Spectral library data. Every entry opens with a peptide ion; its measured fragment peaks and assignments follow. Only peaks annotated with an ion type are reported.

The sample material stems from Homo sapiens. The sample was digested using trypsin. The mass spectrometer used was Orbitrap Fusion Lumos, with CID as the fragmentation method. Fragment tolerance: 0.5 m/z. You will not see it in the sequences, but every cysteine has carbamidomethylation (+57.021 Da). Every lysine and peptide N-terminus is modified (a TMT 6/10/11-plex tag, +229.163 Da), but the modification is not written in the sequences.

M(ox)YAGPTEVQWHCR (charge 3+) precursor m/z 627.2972
335.07	39	y2
424.74	39	b6-H2O(2+)
433.77	14	b6(2+)
443.30	37	y6(2+)
472.21	65	y3
489.25	68	b7-H2O(2+)
498.25	17	b7(2+)
611.26	39	b3
612.25	9	b3 iso1
658.28	95	y4
659.19	16	y4 iso1
668.27	63	b4
669.27	8	b4 iso1
773.49	28	b11(2+)
786.34	100	y5
787.29	14	y5 iso1
848.38	12	b6-H2O
853.43	14	b12(2+)
866.41	15	b6
885.40	33	y6
995.40	54	b7
996.36	13	b7 iso1
1094.52	19	b8
1115.44	6	y8
1222.52	18	b9
1408.65	8	b10
Certainty: 0.99

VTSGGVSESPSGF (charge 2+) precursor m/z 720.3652
310.14	2	y3
329.24	4	b1
389.15	5	y4-H2O
407.13	48	y4
476.22	5	y5-H2O
494.20	68	y5
495.05	4	y5 iso1
574.34	4	b4
623.44	10	y6
631.40	3	b5
692.32	7	y7-H2O
702.33	16	a6
710.25	23	y7
711.33	33	precursor-H2O(2+)
730.45	37	b6
817.45	8	b7
923.36	2	y10
928.48	2	b8-H2O
946.50	100	b8
1010.38	2	y11
1015.44	3	b9-H2O
1033.53	91	b9
1034.51	3	b9 iso1
1111.45	3	y12
1217.57	2	b11
Certainty: 0.99

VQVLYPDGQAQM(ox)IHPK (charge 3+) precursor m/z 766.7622
376.25	17	y1
473.33	100	y2
474.34	28	y2 iso1
556.32	9	b3
610.39	29	y3
611.40	11	y3 iso1
628.12	47	y9(2+)
650.85	10	b10(2+)
669.42	25	b4
670.48	10	b4 iso1
723.45	12	y4
815.89	9	y12(2+)
832.52	49	b5
833.48	34	b5 iso1
913.41	9	b14(2+)
1044.56	21	b7
1229.62	6	b9
Certainty: 0.99